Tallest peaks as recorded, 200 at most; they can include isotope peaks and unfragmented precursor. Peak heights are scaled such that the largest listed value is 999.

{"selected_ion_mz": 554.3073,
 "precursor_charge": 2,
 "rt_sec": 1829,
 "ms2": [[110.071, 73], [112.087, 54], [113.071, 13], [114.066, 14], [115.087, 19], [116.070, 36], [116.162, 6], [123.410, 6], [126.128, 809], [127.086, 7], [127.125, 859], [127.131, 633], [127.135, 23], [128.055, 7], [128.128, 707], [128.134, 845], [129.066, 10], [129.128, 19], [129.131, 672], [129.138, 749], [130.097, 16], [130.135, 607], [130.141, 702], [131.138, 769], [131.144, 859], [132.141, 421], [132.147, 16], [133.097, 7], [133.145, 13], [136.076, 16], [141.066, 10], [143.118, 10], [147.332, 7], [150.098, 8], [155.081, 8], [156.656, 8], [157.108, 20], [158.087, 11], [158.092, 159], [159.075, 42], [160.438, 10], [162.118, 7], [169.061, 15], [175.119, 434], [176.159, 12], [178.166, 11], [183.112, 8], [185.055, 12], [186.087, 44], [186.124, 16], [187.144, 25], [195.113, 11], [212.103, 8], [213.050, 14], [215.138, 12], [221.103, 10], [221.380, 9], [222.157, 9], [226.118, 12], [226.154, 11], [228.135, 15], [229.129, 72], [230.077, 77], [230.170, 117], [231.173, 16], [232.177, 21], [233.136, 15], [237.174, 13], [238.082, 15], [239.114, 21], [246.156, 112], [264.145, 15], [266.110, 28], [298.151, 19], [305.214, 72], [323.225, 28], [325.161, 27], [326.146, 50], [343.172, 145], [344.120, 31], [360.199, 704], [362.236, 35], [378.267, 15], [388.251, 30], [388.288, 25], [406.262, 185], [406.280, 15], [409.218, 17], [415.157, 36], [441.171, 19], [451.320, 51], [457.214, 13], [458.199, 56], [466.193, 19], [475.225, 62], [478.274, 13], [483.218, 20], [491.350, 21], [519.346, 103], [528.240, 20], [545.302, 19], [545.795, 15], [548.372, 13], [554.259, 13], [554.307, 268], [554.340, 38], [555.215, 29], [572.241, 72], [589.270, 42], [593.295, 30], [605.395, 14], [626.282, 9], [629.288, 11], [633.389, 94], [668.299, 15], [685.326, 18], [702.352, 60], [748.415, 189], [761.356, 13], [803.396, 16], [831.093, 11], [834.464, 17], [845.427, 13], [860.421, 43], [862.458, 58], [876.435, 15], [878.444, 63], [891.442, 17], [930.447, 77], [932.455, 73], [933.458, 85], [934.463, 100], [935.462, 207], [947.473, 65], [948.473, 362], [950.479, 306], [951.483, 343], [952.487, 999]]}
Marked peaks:
| m/z | ion |
|---|---|
| 175.12 | y1 |
| 246.16 | y2 |
| 360.20 | y3 |
| 475.23 | y4 |
| 589.27 | y5 |
| 702.35 | y6 |
| 406.26 | b1 |
| 519.35 | b2 |
| 633.39 | b3 |
| 748.42 | b4 |
| 862.46 | b5 |
| 157.11 | y1-H2O |
| 158.09 | y1-NH3 |
| 229.13 | y2-NH3 |
| 343.17 | y3-NH3 |
| 457.21 | y4-H2O |
| 458.20 | y4-NH3 |
| 572.24 | y5-NH3 |
| 685.33 | y6-NH3 |
| 845.43 | b5-NH3 |
| 378.27 | a1 |
| 491.35 | a2 |
| 605.40 | a3 |
| 834.46 | a5 |
| 545.30 | precursor-H2O++ |
| 545.80 | precursor-NH3++ |
| 554.31 | precursor++ |
| 344.12 | int NDN |
| 415.16 | int NDNA |
| 112.09 | immonium R-NH3 |
| 305.21 | intact tag |
| 126.13 | reporter ion |
| 127.13 | reporter ion |
| 127.13 | reporter ion |
| 127.14 | reporter ion |
| 128.13 | reporter ion |
| 128.13 | reporter ion |
| 129.13 | reporter ion |
| 129.13 | reporter ion |
| 129.14 | reporter ion |
| 130.14 | reporter ion |
| 130.14 | reporter ion |
| 131.14 | reporter ion |
| 131.14 | reporter ion |
| 132.14 | reporter ion |
| 132.15 | reporter ion |
| 133.15 | reporter ion |
Best hit: [+304.2071]-TLNDNAR
Est. probability: 99%
Modifications: a TMTpro tag on the N-terminus; Formula: C39[13C]7H79N13[15N]2O16; Error: -0.4 ppm; Matched intensity: 73%; Protein match: Fibronectin (Fn1, P11276); Measured neutral mass: 1106.600 Da; Peptide ends: one end was not made by the enzyme

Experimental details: Organism: Mus musculus. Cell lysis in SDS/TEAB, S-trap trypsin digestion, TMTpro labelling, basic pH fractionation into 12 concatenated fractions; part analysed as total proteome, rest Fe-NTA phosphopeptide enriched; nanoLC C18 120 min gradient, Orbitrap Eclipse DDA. Sample details: material: chondrocytes; extract: total protein (unenriched); fraction: 07. Proteins were subjected to digestion with trypsin.